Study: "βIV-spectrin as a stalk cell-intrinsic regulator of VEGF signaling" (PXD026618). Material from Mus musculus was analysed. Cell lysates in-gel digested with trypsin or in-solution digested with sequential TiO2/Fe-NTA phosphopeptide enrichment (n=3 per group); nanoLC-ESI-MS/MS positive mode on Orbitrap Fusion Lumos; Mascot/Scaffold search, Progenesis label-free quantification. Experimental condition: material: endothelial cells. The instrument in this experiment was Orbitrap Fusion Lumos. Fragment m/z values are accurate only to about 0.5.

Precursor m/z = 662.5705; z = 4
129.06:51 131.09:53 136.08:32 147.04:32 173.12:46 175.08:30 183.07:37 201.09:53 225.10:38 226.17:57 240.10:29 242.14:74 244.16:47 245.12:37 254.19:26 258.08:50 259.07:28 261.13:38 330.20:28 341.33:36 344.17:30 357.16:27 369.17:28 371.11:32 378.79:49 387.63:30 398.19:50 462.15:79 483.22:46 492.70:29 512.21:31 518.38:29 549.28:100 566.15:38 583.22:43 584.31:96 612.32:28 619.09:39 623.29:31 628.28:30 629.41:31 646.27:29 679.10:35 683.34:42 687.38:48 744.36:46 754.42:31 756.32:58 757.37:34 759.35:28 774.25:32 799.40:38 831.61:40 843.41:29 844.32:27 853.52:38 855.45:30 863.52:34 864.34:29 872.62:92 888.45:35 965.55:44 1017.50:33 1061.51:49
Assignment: unassigned